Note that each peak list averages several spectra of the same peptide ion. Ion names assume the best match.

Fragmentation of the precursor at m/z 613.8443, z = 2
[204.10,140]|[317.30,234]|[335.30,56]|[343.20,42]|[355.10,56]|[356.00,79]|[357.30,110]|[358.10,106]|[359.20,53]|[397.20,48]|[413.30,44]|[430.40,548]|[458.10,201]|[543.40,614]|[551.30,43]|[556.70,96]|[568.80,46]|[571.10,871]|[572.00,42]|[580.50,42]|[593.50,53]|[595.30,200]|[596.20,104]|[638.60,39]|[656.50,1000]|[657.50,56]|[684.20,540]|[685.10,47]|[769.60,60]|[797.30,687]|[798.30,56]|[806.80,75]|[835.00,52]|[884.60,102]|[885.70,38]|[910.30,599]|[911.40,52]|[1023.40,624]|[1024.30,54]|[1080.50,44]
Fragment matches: 204.10 is y2 +GK; 317.30 is y3 +L; 430.40 is y4 +I; 543.40 is y5 +I; 656.50 is y6 +L; 769.60 is y7 +I; 884.60 is y8 +D; 343.20 is b3 +C(pyrocam)AQ; 458.10 is b4 +D; 571.10 is b5 +I; 684.20 is b6 +L; 797.30 is b7 +I; 910.30 is b8 +I; 1023.40 is b9 +L; 1080.50 is b10 +G; 413.30 is y4-NH3; 572.00 is b5 iso1; 657.50 is y6 iso1; 685.10 is b6 iso1; 798.30 is b7 iso1; 885.70 is y8 iso1; 911.40 is b8 iso1; 1024.30 is b9 iso1
Peptide: C(pyrocam)AQDILIILGK
Conf.: almost certain, 99%
Other candidates: none found
Calculated mass: 1225.6740 Da | Intensity explained: 84% | Source protein: Farnesyl pyrophosphate synthase (fps1, O14230) | Residues: 219-229 | Taxon: Schizosaccharomyces pombe | Order taken from the database: C1-Q3

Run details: Sample: Schizosaccharomyces pombe. MS/MS fragmentation: CID. Fragment tolerance: 0.5 m/z.